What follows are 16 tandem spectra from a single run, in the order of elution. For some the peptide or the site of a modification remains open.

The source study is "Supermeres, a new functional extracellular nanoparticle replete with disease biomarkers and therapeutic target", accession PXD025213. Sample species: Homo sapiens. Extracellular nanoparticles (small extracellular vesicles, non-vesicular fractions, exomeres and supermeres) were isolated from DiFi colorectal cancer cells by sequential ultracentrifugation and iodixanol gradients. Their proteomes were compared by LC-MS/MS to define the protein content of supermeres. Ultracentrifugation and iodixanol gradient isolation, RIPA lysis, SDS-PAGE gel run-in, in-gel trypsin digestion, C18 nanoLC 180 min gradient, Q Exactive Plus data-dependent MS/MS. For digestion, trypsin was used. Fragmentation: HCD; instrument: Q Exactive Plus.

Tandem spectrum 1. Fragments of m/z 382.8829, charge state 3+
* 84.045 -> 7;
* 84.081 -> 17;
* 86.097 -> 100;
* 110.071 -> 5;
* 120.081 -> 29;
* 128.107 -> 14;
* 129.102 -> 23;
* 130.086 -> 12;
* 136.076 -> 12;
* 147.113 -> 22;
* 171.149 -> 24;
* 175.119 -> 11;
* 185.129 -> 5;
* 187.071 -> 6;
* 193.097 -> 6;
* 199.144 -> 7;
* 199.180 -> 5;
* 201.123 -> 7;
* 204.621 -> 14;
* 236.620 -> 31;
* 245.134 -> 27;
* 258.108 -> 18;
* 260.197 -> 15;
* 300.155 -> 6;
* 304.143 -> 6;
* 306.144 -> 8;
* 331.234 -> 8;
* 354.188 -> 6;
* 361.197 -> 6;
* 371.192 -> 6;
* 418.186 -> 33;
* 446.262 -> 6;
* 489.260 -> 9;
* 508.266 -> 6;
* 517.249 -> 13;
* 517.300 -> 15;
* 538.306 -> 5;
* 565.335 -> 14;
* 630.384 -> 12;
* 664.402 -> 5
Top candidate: RM(ox)NVLADALK
Confidence in the match: 0.99
Observed mass: 1145.627 Da; Residues whose order the peaks leave open: R1-M2
Assignments:
| m/z | ion |
|---|---|
| 86.097 | imm(L/I) |
| 418.186 | b3 |
| 129.102 | y1-H2O |
| 147.113 | y1 |
| 258.108 | internal-ADA |
| 84.081 | imm(K-NH3) |
| 517.300 | y5 |
| 260.197 | y2 |
| 517.249 | b4 |
| 130.086 | y1-NH3 |
| 630.384 | y6 |
| 489.260 | a4 |
| 331.234 | y3 |
| 187.071 | internal-AD |
| 304.143 | b2 |
| 354.188 | b3-CH4SO |
| 446.262 | y4 |
| 300.155 | internal-LAD |
| 371.192 | internal-LADA |
| 185.129 | internal-LA |

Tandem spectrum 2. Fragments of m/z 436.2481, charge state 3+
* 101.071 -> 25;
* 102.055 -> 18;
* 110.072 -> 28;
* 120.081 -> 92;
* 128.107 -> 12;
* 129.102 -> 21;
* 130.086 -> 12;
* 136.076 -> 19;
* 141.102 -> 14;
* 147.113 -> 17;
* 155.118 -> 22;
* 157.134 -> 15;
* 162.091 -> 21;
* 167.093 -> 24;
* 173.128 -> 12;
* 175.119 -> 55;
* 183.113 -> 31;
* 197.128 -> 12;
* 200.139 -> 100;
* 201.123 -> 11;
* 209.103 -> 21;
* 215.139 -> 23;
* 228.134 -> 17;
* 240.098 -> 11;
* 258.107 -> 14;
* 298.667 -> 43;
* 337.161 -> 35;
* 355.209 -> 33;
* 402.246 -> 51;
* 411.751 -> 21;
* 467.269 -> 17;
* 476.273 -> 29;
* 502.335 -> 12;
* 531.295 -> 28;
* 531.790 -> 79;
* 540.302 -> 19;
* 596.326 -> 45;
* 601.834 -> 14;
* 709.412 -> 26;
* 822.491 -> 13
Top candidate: NLQEILH(cam)GAVR
Confidence in the match: 0.75
Observed mass: 1305.722 Da
Assignments:
| m/z | ion |
|---|---|
| 200.139 | a2 |
| 531.790 | y9-NH3++ |
| 175.119 | y1 |
| 402.246 | y4 |
| 596.326 | y5 |
| 298.667 | y5++ |
| 355.209 | y6++ |
| 476.273 | y8++ |
| 531.295 | y9-H2O++ |
| 110.072 | imm(H) |
| 709.412 | y6 |
| 101.071 | imm(Q) |
| 411.751 | y7++ |
| 540.302 | y9++ |
| 102.055 | imm(E) |
| 467.269 | y8-H2O++ |
| 228.134 | b2 |
| 258.107 | internal-QE |
| 822.491 | y7 |
| 240.098 | internal-QE-H2O |

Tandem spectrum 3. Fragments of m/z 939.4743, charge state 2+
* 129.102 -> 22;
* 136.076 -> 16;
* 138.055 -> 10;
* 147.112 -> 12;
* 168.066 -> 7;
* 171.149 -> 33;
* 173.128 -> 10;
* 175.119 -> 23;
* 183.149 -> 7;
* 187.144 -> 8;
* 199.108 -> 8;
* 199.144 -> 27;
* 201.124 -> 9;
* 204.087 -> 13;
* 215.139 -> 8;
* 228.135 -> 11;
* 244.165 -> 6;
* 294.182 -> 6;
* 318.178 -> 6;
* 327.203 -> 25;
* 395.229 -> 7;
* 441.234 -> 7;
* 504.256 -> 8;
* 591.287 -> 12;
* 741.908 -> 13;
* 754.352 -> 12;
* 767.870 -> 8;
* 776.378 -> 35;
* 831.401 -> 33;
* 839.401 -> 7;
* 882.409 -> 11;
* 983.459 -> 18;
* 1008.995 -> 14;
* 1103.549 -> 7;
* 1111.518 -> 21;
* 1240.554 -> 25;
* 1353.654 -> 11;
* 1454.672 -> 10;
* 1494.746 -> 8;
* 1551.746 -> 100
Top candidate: VVQPTLEQTQYSWE(me)R
Confidence in the match: 0.90
Observed mass: 1876.934 Da; Residues whose order the peaks leave open: P4-T5
Assignments:
| m/z | ion |
|---|---|
| 1551.746 | y12 |
| 776.378 | y12++ |
| 171.149 | a2 |
| 831.401 | y13-H2O++ |
| 199.144 | b2 |
| 1240.554 | y9 |
| 327.203 | b3 |
| 175.119 | y1 |
| 1111.518 | y8 |
| 983.459 | y7 |
| 136.076 | imm(Y) |
| 591.287 | y4 |
| 754.352 | y5 |
| 1353.654 | y10 |
| 882.409 | y6 |
| 228.135 | internal-VQ |
| 199.108 | internal-PT |
| 215.139 | internal-TL |
| 504.256 | y3 |
| 187.144 | internal-TL-CO |
| 441.234 | internal-PTLE |
| 318.178 | y2 |

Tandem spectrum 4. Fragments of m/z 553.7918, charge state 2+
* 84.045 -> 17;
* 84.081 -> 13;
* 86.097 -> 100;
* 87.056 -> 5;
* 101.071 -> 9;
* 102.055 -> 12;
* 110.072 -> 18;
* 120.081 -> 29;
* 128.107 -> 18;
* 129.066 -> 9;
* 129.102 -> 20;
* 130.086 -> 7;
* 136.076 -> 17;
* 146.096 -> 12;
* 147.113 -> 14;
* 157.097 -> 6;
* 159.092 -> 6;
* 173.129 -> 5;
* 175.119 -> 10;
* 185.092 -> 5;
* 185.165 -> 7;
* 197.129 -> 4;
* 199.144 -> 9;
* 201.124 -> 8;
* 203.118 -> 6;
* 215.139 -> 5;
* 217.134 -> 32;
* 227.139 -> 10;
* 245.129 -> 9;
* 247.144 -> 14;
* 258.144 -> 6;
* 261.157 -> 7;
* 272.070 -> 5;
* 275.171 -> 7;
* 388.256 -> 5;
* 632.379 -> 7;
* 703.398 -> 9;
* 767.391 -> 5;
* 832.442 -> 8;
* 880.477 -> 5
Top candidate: (+26)-TFEISDIGAK
Confidence in the match: 0.85
Observed mass: 1105.569 Da; Residues whose order the peaks leave open: T1-F2, I4-D6, G8-A9
Assignments:
| m/z | ion |
|---|---|
| 86.097 | imm(L/I) |
| 120.081 | imm(F) |
| 129.102 | y1-H2O |
| 84.045 | imm(E-H2O) |
| 247.144 | a2 |
| 147.113 | y1 |
| 84.081 | imm(K-NH3) |
| 102.055 | imm(E) |
| 101.071 | internal-GA-CO |
| 703.398 | y7 |
| 129.066 | internal-GA |
| 201.124 | y2-NH3 |
| 832.442 | y8 |
| 130.086 | y1-NH3 |
| 275.171 | y3 |
| 258.144 | y3-NH3 |
| 388.256 | y4 |

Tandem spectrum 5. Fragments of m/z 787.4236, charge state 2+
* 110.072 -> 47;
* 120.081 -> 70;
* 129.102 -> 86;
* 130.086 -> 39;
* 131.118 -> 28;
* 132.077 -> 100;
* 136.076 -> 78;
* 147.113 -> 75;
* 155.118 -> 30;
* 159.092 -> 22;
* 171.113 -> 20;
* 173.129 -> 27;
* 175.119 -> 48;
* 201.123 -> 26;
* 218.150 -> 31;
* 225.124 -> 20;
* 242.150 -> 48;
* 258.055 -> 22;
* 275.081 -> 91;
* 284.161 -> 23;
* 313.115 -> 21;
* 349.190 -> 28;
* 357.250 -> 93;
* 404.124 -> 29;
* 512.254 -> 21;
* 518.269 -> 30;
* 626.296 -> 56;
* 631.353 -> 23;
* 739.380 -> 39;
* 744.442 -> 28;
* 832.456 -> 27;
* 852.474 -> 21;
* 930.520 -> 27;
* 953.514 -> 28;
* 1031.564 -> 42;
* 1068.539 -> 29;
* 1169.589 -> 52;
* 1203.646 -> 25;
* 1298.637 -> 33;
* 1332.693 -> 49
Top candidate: LQEELSENDKKIK
Confidence in the match: 0.45
Observed mass: 1572.833 Da
Assignments:
| m/z | ion |
|---|---|
| 129.102 | y1-H2O |
| 147.113 | y1 |
| 1332.693 | y11 |
| 242.150 | b2 |
| 130.086 | y1-NH3 |
| 1203.646 | y10 |
| 225.124 | b2-NH3 |

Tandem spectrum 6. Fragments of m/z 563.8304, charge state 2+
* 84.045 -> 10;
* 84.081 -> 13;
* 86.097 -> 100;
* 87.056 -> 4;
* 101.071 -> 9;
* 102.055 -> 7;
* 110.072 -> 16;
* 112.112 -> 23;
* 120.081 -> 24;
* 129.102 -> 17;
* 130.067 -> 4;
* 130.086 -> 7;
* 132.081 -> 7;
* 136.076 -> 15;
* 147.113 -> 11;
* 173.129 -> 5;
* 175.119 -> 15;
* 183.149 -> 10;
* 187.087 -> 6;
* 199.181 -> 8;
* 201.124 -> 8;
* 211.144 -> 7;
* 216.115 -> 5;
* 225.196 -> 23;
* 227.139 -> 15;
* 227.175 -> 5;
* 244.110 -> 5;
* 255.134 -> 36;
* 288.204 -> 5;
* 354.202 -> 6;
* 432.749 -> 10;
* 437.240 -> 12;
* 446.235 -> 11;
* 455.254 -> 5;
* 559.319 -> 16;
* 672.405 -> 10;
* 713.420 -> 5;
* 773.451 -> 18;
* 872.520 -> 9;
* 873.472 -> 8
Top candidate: (+26)-LDVTILSPSR
Confidence in the match: 0.85
Observed mass: 1125.646 Da; Residues whose order the peaks leave open: L1-D2, S7-S9
Assignments:
| m/z | ion |
|---|---|
| 86.097 | imm(L/I) |
| 255.134 | b2 |
| 112.112 | a1 |
| 773.451 | y7 |
| 559.319 | y5 |
| 227.139 | a2 |
| 175.119 | y1 |
| 437.240 | b4-H2O |
| 446.235 | y4 |
| 672.405 | y6 |
| 872.520 | y8 |
| 199.181 | internal-IL-CO |
| 201.124 | internal-VT |
| 354.202 | b3 |
| 455.254 | b4 |
| 173.129 | internal-VT-CO |
| 227.175 | internal-IL |

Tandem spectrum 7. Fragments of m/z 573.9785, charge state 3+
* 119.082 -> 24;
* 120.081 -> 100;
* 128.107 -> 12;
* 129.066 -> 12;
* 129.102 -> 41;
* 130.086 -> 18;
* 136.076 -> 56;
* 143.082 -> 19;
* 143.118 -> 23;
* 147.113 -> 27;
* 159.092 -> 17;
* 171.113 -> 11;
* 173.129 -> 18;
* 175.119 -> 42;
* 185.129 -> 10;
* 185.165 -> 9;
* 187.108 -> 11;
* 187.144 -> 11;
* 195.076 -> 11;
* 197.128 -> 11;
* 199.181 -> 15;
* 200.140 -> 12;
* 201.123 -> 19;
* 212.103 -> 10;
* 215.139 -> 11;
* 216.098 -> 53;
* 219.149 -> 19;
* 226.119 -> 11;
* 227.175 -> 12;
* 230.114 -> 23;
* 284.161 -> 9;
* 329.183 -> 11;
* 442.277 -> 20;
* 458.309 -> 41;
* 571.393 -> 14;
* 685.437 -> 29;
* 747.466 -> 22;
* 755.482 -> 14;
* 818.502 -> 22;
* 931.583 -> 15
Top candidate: AAATFTQEDVNLGLIR at M+1
Confidence in the match: 0.90
Observed mass: 1718.914 Da (M+1 peak); Residues whose order the peaks leave open: A3-V10, G13-I15
Assignments:
| m/z | ion |
|---|---|
| 120.081 | imm(F) |
| 175.119 | y1 |
| 458.309 | y4 |
| 685.437 | y6 |
| 143.082 | b2 |
| 571.393 | y5 |

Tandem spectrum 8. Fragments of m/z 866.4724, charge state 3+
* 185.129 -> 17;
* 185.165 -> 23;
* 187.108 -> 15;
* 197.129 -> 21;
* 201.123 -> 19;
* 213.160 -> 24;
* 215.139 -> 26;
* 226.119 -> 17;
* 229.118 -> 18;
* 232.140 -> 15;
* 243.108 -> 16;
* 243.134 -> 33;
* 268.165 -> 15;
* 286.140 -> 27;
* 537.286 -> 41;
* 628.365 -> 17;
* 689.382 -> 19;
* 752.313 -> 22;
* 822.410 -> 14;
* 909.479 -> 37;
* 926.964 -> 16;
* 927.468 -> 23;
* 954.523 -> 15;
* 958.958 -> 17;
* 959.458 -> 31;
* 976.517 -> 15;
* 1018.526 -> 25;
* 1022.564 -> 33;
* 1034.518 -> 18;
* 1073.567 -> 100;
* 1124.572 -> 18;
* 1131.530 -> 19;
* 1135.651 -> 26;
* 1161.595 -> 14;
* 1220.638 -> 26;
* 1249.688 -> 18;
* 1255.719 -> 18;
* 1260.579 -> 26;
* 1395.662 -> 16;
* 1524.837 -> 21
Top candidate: no reliable match
Observed mass: 2596.395 Da

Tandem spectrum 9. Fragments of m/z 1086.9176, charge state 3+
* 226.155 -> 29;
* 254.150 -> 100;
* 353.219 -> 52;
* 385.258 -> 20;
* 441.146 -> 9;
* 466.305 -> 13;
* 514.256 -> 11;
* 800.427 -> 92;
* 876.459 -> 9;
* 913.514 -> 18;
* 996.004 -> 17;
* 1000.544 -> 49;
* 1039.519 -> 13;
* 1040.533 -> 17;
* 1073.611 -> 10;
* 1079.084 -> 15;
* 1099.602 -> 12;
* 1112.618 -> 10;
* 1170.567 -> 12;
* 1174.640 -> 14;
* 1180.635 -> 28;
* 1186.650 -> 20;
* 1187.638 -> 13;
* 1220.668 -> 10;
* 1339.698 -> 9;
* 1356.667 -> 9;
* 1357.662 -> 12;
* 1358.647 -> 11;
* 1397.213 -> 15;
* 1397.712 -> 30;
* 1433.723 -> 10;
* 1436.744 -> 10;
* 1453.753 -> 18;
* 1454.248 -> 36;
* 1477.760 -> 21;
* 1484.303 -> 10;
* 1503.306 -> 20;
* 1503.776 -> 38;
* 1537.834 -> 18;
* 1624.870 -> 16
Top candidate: (+26)-VQVLDTNDLRPLFSPTSYSVSLPENTAIR
Confidence in the match: 0.75
Observed mass: 3257.731 Da
Assignments:
| m/z | ion |
|---|---|
| 254.150 | b2 |
| 800.427 | y7 |
| 353.219 | b3 |
| 1000.544 | y9 |
| 1454.248 | y26++ 13C |
| 1397.712 | y25++ 13C |
| 226.155 | a2 |
| 1180.635 | b10 |
| 1477.760 | b27-NH3++ |
| 1186.650 | y11 |
| 1453.753 | y26++ |
| 913.514 | y8 |
| 1537.834 | b13 |
| 1624.870 | b14 |
| 1397.213 | y25++ |
| 1174.640 | y21++ |
| 466.305 | b4 |
| 1436.744 | y13 |
| 1339.698 | y24++ |

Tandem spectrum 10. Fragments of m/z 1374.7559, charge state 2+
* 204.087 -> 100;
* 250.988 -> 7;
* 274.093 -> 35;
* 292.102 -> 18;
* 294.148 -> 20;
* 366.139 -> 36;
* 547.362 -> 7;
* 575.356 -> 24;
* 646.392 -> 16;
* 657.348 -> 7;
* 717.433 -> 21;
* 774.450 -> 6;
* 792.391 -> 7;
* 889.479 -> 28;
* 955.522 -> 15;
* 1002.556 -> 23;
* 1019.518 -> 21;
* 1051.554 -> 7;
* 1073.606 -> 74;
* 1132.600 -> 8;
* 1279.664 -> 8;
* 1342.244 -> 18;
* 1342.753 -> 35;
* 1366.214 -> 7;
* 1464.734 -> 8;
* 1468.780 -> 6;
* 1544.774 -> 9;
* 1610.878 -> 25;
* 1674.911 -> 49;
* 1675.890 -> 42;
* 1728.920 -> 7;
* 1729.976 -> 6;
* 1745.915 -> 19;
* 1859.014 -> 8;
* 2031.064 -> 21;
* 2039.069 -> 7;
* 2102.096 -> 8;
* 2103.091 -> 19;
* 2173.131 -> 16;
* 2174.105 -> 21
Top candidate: KLAYVAAGDLAPINAFIGGLAAQEVM(ox)K at M+1
Confidence in the match: 0.99
Observed mass: 2747.497 Da (M+1 peak); Residues whose order the peaks leave open: K1-V5, P12-I13, N14-A15, G18-L20, A21-V25, M26-K27
Assignments:
| m/z | ion |
|---|---|
| 1073.606 | b11 |
| 1674.911 | y16 |
| 1342.753 | p-CH4SO++ 13C |
| 889.479 | b9 |
| 575.356 | b5 |
| 1002.556 | b10 |
| 1019.518 | y10 |
| 717.433 | b7 |
| 2031.064 | y20 |
| 294.148 | y2 |
| 1745.915 | y17 |
| 2103.091 | y21 13C |
| 1342.244 | p-CH4SO++ |
| 646.392 | b6 |
| 2173.131 | y22 |
| 955.522 | y10-CH4SO |
| 2102.096 | y21 |
| 1464.734 | y14 |
| 1859.014 | y18 |
| 1132.600 | y11 |
| 1279.664 | y12 |
| 1728.920 | y17-NH3 |
| 1051.554 | y21++ |
| 792.391 | y7 |
| 547.362 | a5 |
| 774.450 | b8 |

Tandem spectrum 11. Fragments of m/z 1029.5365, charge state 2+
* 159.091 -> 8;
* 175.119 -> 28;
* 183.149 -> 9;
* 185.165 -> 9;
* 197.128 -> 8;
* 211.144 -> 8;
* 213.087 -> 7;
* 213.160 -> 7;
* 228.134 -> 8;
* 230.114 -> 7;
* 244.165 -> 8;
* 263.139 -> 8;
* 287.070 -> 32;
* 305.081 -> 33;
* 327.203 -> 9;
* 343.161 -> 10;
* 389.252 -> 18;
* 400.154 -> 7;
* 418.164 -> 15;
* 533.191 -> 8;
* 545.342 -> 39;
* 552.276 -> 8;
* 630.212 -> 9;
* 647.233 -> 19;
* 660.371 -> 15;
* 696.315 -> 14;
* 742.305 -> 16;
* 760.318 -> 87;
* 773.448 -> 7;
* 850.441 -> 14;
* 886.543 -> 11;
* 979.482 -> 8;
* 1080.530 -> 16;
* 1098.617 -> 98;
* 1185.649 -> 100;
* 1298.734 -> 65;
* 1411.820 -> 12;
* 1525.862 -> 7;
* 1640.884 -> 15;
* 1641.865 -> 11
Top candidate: (ac)-DM(ox)IDNLLSPDLIDGVLTR
Confidence in the match: 0.70
Observed mass: 2057.058 Da
Assignments:
| m/z | ion |
|---|---|
| 1185.649 | y11 |
| 1098.617 | y10 |
| 760.318 | b6 |
| 1298.734 | y12 |
| 545.342 | y5 |
| 305.081 | b2 |
| 287.070 | b2-H2O |
| 175.119 | y1 |
| 647.233 | b5 |
| 389.252 | y3 |
| 742.305 | b6-H2O |
| 660.371 | y6 |
| 418.164 | b3 |
| 1640.884 | y15 |
| 1411.820 | y13 |
| 886.543 | y8 |
| 343.161 | internal-IDN |
| 185.165 | internal-VL-CO |
| 630.212 | b5-NH3 |
| 533.191 | b4 |
| 228.134 | internal-NL |
| 1525.862 | y14 |
| 773.448 | y7 |
| 213.160 | internal-VL |
| 400.154 | b3-H2O |
| 213.087 | internal-PD |

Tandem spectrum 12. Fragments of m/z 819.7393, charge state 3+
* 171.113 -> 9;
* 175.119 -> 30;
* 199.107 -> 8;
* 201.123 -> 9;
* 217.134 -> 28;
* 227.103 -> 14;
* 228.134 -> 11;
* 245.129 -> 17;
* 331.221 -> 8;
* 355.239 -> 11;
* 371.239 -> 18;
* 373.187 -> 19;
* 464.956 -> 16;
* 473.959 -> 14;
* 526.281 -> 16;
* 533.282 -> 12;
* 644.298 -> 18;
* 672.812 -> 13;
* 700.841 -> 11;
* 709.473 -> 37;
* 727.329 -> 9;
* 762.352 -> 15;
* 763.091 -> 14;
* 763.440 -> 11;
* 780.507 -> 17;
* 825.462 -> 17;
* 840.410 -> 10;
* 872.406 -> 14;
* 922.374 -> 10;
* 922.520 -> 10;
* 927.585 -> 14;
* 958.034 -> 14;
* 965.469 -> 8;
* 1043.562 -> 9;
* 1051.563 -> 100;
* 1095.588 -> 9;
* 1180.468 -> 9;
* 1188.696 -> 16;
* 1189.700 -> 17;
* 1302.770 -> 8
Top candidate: (+26)-VFIM(ox)DNC(cam)EELIPEYLNFIR
Confidence in the match: 0.40
Observed mass: 2456.196 Da
Assignments:
| m/z | ion |
|---|---|
| 1051.563 | y8 |
| 175.119 | y1 |
| 825.462 | y6 |
| 526.281 | y8++ |
| 762.352 | b6 |
| 533.282 | b4 |
| 922.374 | b7 |
| 1180.468 | b9 |

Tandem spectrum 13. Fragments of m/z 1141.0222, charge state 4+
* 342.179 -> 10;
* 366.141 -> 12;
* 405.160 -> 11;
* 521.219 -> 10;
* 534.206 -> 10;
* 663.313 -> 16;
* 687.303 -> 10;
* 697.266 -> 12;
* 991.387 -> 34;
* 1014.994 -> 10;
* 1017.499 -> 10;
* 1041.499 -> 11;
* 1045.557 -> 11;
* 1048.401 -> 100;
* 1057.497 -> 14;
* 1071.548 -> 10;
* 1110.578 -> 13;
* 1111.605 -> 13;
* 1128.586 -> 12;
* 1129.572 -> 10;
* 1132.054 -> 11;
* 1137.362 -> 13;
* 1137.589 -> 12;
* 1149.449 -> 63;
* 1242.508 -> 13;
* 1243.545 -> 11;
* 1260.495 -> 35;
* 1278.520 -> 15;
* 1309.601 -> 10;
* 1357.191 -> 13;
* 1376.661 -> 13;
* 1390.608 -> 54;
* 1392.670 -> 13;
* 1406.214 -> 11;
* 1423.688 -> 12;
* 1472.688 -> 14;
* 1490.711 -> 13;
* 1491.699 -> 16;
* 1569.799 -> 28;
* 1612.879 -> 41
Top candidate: MIC(cam)EYSEEVTPIAVEMTQHLAM(ox)TFNQVIQTGPDEEGSDDK at M+2
Confidence in the match: 0.25
Alternative assignments: MIC(cam)EYSEEVTPIAVEM(ox)TQHLAMTFNQVIQTGPDEEGSDDK at M+2 - 0.25
Too few site-determining ions to place the modification firmly.
Observed mass: 4560.060 Da (M+2 peak)
Assignments, assuming the first:
| m/z | ion |
|---|---|
| 1048.401 | y10 |
| 1149.449 | y11 |
| 1390.608 | y13 |
| 1260.495 | y12-NH3 |
| 991.387 | y9 |
| 1242.508 | b10 |
| 697.266 | b5 |
| 405.160 | b3 |
| 342.179 | internal-NQV |
| 521.219 | y5 |
| 534.206 | b4 |

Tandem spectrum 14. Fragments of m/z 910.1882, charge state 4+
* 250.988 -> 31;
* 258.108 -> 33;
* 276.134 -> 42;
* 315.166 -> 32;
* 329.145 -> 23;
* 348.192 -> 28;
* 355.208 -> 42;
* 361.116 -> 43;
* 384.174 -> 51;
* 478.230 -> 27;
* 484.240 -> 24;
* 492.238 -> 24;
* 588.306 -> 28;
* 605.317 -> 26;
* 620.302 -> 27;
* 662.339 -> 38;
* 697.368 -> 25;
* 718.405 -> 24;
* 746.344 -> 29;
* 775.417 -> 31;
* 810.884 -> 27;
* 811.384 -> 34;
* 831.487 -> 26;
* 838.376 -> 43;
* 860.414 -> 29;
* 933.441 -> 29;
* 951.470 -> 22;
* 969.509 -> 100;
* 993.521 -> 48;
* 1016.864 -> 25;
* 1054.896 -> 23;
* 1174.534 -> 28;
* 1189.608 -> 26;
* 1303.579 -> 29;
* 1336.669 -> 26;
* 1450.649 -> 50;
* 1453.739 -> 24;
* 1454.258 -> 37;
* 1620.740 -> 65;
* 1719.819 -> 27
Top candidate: GQSFSVWILC(cam)EAHC(cam)LKVAVDGQHVFEYYHR at M+2
Confidence in the match: 0.35
Observed mass: 3636.724 Da (M+2 peak)
Assignments:
| m/z | ion |
|---|---|
| 1620.740 | y13 |
| 384.174 | y5++ |
| 1450.649 | y11 |
| 838.376 | b14++ |
| 361.116 | internal-C(cam)EA |
| 811.384 | y13++ 13C |
| 860.414 | y14++ |
| 1719.819 | y14 |
| 810.884 | y13++ |

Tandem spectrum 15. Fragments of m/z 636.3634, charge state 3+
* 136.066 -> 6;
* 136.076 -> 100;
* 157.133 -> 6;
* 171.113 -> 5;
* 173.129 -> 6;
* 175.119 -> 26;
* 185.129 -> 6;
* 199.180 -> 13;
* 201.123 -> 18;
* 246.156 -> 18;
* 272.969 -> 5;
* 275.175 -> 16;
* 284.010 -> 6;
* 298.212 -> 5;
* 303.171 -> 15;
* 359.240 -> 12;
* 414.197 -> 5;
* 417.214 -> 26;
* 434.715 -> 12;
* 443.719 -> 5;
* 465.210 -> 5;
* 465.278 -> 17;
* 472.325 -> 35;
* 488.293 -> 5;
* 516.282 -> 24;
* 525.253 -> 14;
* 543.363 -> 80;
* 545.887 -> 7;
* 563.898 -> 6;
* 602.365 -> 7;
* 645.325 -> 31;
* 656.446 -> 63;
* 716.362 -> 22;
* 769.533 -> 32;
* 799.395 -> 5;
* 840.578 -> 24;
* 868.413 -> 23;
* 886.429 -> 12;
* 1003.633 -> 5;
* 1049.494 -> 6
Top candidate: (+26)-LYNVEATSYALLALLAR
Confidence in the match: 0.85
Observed mass: 1906.068 Da; Residues whose order the peaks leave open: L1-Y2, T7-S8, Y9-A10
Assignments:
| m/z | ion |
|---|---|
| 136.076 | imm(Y) |
| 543.363 | y5 |
| 656.446 | y6 |
| 472.325 | y4 |
| 769.533 | y7 |
| 645.325 | b5 |
| 417.214 | b3 |
| 175.119 | y1 |
| 516.282 | b4 |
| 716.362 | b6 |
| 246.156 | y2 |
| 275.175 | a2 |
| 303.171 | b2 |
| 359.240 | y3 |
| 886.429 | b8-H2O |
| 157.133 | internal-AL-CO |
| 185.129 | internal-AL |
| 1049.494 | b9-H2O |
| 414.197 | internal-NVEA |
| 1003.633 | y9 |
| 799.395 | b7-H2O |
| 298.212 | internal-ALL |

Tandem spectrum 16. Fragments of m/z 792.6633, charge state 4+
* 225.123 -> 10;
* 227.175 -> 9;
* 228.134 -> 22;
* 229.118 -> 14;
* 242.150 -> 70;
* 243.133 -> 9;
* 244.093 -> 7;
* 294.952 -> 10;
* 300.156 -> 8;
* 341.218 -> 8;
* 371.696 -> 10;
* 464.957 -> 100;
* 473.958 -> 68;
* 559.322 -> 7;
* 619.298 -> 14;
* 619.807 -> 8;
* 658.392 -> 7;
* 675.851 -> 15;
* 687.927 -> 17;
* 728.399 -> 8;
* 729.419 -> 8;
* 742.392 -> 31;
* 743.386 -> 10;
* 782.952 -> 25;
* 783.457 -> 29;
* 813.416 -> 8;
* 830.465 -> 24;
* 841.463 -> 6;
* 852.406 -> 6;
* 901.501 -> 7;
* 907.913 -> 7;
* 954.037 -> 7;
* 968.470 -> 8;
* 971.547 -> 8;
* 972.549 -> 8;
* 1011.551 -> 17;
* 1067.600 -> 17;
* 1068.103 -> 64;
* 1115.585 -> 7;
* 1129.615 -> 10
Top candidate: ILGM(ox)EVHQQNALFQYFADTLTAVVQNAK at M+2
Confidence in the match: 0.90
Observed mass: 3166.624 Da (M+2 peak); Residues whose order the peaks leave open: G3-A11, F13-Q14, Y15-F16, A17-L20, V24-K28
Assignments:
| m/z | ion |
|---|---|
| 830.465 | y8 |
| 675.851 | b12++ |
| 619.298 | b11++ |
| 227.175 | b2 |
| 813.416 | b14++ |
| 968.470 | b16++ |
| 729.419 | y7 |
| 658.392 | y6 |
| 559.322 | y5 |